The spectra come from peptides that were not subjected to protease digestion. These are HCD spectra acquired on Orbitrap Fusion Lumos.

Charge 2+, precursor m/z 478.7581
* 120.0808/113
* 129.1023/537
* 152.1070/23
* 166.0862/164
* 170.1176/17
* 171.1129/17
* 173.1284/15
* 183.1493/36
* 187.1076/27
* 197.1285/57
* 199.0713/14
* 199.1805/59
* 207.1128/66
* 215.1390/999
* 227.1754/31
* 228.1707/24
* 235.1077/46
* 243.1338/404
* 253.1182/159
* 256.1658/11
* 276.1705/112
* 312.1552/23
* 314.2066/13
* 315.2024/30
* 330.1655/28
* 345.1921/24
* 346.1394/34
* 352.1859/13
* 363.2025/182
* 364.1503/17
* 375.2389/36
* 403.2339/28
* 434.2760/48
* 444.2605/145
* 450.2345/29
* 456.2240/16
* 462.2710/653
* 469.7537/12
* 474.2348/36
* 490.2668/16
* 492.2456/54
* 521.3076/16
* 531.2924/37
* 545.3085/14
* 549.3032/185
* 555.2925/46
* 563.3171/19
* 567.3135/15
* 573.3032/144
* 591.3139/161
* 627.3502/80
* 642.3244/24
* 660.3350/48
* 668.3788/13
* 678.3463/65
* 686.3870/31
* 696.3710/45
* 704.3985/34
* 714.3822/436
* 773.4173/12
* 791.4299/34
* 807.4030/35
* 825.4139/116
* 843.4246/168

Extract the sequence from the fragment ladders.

The precursor at m/z 478.7581, charge 2+, has a neutral mass of 955.502 Da.

Take water plus a proton (19.018) as the start and read the y series from the C-terminus:
y1 166.0862: +147.0684 = F
y2 253.1182: +87.0320 = S
y3 352.1859: +99.0677 = V
y5 627.3502: +275.1643 = a gap that fits F + K (order open)
y6 714.3822: +87.0320 = S
y7 843.4246: +129.0424 = E
What is left from the last y ion to MH+: 113.08 = L/I

Start at 1.007 (a proton) and follow the b series from the N-terminus:
b2 243.1338: +242.1265 = a gap that fits E + L/I, or K + N (order open)
b3 330.1655: +87.0317 = S
b(n) 704.3985: +374.2330 = an unassigned stretch
b(n) 791.4299: +87.0314 = S
From the final b ion to the full peptide (MH+, water subtracted): 147.07 = F

These singly charged ions give only part of the sequence: LES[gap 275.1643]VSF. Mass does not tell L from I, so L stands for either.

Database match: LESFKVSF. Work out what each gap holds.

275.1643 Da is FK, whose residues add up to 275.163.
Peptide mass: 955.501 Da (calculated).

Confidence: 99%
Annotated peaks: 215.1390 -> a2, 462.2710 -> y4-H2O, 714.3822 -> y6, 243.1338 -> b2, 363.2025 -> internal SFK, 843.4246 -> y7, 166.0862 -> y1, 253.1182 -> y2, 825.4139 -> y7-H2O, 120.0808 -> imm F, 276.1705 -> internal FK, 627.3502 -> y5, 492.2456 -> internal ESFK, 235.1077 -> y2-H2O, 696.3710 -> y6-H2O, 375.2389 -> internal FKV, 704.3985 -> b6, 346.1394 -> internal ESF-H2O, 791.4299 -> b7, 686.3870 -> b6-H2O, 315.2024 -> internal KVS, 330.1655 -> b3, 187.1076 -> internal VS, 228.1707 -> internal KV, 345.1921 -> internal SFK-H2O, 312.1552 -> b3-H2O, 364.1503 -> internal ESF, 352.1859 -> y3, 469.7537 -> precursor-H2O^2, 773.4173 -> b7-H2O